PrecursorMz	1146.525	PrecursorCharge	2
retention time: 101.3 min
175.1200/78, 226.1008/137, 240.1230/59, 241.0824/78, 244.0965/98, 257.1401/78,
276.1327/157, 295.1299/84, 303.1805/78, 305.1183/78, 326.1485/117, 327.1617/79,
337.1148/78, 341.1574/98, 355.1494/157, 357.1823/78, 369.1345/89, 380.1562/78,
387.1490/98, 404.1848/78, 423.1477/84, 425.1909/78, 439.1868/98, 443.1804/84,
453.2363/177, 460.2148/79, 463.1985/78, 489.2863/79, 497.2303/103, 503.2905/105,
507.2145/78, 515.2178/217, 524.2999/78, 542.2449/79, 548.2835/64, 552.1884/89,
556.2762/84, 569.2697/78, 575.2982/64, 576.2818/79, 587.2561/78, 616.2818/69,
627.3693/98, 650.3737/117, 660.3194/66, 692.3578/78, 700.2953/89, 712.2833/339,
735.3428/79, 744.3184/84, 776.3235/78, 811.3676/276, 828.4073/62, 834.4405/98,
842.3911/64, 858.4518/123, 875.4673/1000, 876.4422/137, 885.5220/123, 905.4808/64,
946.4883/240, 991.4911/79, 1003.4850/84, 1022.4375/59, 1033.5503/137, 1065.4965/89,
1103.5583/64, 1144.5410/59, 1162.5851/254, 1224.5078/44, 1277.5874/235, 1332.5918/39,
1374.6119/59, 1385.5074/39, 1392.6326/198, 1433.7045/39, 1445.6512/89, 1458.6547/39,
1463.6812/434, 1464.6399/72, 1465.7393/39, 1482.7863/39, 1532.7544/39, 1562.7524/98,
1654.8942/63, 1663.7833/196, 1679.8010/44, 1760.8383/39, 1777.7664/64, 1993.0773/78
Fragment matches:
875.4673	y7
1463.6812	y13
712.2833	b6-H2O
811.3676	b7-H2O
1162.5851	y10
1277.5874	y11
515.2178	b4
1392.6326	y12
1663.7833	y15
276.1327	int QF
1033.5503	y9
858.4518	y7-NH3
650.3737	y5
503.2905	y4
1562.7524	y14
387.1490	b3
369.1345	b3-H2O
1445.6512	y13-H2O
175.1200	y1
241.0824	b2-H2O
303.1805	y2
1374.6119	y12-H2O
1760.8383	y16-NH3
Rank 1: [+42.0106]-TDQQNTVADDESAPQFSLQR
Certainty: 99%
Modified residues: acetylation on the N-terminus
Molecular formula: C94H146N28O39
Calculated monoisotopic mass: 2291.0302 Da
Observed mass: 2291.035 Da
Order not shown by the fragments: T1-Q3, S12-A13, P14-Q15, S17-L18

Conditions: Sediment microbial proteins extracted, stacking SDS-PAGE gel, in-gel trypsin digestion, C18 StageTip desalting, nanoLC C18 (75 µm x 15 cm) on TripleTOF 5600, searched against site metagenomes. Recorded for this sample: organism: marine sediment microbial community; material: marine sediment proteome. Proteolytic enzyme: trypsin. Instrument of acquisition: TripleTOF 5600.